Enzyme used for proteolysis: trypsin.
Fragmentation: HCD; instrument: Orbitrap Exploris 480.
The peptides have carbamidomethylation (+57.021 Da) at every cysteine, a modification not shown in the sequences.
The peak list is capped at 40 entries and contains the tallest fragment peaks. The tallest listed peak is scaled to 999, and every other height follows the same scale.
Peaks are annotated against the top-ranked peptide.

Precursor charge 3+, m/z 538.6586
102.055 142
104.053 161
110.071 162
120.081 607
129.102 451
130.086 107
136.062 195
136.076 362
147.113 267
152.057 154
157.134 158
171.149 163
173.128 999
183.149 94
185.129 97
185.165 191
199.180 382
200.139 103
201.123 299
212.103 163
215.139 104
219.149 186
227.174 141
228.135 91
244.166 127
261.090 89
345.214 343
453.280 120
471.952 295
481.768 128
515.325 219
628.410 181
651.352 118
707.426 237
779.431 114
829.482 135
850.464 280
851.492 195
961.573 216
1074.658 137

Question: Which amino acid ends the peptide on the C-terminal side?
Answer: K, lysine.

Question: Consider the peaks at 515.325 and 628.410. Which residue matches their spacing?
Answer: The residue mass of leucine or isoleucine (L/I) is 113.084, which matches the gap of 113.085.

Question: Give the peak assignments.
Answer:
147.113: y1 +K
345.214: y3 +PT
515.325: y5 +GL
628.410: y6 +L
961.573: y9 +GYL
1074.658: y10 +I
707.426: y13++ +PNK
471.952: y13+++
201.123: b2 +SL
129.102: y1-H2O
130.086: y1-NH3
173.128: a2
453.280: LPNK internal
136.076: imm(Y)

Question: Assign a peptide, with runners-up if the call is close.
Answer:
1. SLPNKIGYLLGLPTK 0.99